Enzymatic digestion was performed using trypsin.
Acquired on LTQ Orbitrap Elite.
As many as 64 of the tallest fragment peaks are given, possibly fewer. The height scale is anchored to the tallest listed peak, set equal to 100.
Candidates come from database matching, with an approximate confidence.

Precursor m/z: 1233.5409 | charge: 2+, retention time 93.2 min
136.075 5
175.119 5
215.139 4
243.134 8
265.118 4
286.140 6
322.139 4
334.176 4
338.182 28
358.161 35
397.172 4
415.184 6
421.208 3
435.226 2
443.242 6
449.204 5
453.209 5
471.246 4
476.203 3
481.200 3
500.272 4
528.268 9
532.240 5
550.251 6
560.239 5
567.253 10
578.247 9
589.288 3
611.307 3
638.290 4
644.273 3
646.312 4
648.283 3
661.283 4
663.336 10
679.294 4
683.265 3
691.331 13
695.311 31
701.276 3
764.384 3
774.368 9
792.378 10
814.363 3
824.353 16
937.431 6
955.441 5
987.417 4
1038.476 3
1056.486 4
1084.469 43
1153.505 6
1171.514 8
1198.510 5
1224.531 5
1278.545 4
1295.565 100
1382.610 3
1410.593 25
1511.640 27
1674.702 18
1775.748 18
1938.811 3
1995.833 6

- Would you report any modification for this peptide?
  Nope.

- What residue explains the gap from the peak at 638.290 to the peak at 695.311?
  The match is glycine (G): gap 57.021, residue mass 57.021.

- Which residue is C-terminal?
  Arginine, R.

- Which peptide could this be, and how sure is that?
  LEDLGYTYTDPNPYEGANDYR, high, 99%

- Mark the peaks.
  y1: 175.12
y2: 338.18
y3: 453.21
y4: 567.25
y5: 638.29
y6: 695.31
y7: 824.35
y8: 987.42
y9: 1084.47
y10: 1198.51
y11: 1295.57
y11++: 648.28
y12: 1410.59
y13: 1511.64
y14: 1674.70
y15: 1775.75
y16: 1938.81
y17: 1995.83
b2: 243.13
b3: 358.16
b4: 471.25
b5: 528.27
b6: 691.33
b7: 792.38
b8: 955.44
b9: 1056.49
b10: 1171.51
b12: 1382.61
y11-NH3: 1278.55
b7-H2O: 774.37
b8-H2O: 937.43
b9-H2O: 1038.48
b10-H2O: 1153.51
a2: 215.14
a5: 500.27
a6: 663.34
a7: 764.38
parent-H2O++: 1224.53
YT internal: 265.12
DLG internal: 286.14
GYT internal: 322.14
LGY internal: 334.18
EDLG internal: 415.18
LGYT internal: 435.23
DLGY internal: 449.20
imm(Y): 136.08